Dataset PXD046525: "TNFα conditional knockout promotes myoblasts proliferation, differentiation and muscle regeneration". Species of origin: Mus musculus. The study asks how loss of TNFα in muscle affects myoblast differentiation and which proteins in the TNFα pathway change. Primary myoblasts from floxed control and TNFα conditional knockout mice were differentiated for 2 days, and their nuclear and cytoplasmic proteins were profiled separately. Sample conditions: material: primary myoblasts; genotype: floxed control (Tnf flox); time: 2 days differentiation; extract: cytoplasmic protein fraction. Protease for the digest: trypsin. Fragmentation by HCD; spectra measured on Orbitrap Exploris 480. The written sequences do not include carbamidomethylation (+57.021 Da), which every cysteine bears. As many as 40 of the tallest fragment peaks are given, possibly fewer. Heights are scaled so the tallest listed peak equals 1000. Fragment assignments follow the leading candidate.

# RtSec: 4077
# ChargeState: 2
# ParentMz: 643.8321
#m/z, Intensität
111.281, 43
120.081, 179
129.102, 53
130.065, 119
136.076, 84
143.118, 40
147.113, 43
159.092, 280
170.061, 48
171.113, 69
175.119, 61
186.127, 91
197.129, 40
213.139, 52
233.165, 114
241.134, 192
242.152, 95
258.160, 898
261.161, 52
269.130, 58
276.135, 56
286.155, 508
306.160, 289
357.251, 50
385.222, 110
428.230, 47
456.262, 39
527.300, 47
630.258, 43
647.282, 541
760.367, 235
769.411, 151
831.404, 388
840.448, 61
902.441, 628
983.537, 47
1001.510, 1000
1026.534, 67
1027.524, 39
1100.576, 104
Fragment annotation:
- 175.119: y1
- 306.160: y2
- 647.282: y5
- 760.367: y6
- 831.404: y7
- 902.441: y8
- 1001.510: y9
- 1100.576: y10
- 286.155: b2
- 385.222: b3
- 456.262: b4
- 527.300: b5
- 630.258: y5-17
- 258.160: a2
- 143.118: internal VA-28
- 171.113: internal VA
- 242.152: internal VAA
- 159.092: immonium W
Interpretation: WVVAALPEDMR [99%]
Elemental formula: C58H91N15O16S
Theoretical neutral mass: 1285.6489 Da
Mass error: +0.6 ppm
Share of listed intensity explained: 76%
Backbone bonds with an ion: 8 of 10
Organism: Mus musculus